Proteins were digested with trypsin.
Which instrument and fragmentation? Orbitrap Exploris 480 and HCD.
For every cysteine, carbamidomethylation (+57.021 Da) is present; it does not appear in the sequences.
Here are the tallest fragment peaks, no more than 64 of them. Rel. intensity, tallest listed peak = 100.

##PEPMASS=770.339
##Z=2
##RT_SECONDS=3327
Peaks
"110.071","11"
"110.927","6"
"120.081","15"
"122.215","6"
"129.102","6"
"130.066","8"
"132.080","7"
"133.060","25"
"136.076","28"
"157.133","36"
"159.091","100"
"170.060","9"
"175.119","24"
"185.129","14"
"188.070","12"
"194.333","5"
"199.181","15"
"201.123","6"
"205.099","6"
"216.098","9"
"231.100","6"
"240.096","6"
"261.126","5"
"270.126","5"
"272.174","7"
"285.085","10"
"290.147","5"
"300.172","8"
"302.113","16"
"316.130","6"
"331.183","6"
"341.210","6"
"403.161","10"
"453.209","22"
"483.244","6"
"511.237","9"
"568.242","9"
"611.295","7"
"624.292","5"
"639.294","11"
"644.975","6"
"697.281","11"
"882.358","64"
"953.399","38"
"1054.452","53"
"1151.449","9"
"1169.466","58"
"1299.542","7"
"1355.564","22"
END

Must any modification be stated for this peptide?
No modification to report.

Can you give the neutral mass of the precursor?
Neutral mass: 1538.663 Da; formula: (m/z − 1.00728) × 2.

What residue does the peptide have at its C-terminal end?
The residue is arginine (R).

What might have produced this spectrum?
ALWDTAGQEDYDR
Probability correct: 99%
Alternatives: n/a

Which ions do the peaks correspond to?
{"136.076": "immonium Y", "157.133": "a2+", "159.091": "immonium W", "175.119": "y1+", "185.129": "b2+", "272.174": "int(LW-CO)", "290.147": "y2+", "300.172": "int(LW)", "302.113": "int(WD)", "403.161": "int(WDT)", "453.209": "y3+", "568.242": "y4+", "697.281": "y5+", "882.358": "y7+", "953.399": "y8+", "1054.452": "y9+", "1151.449": "y10-H2O+", "1169.466": "y10+", "1355.564": "y11+"}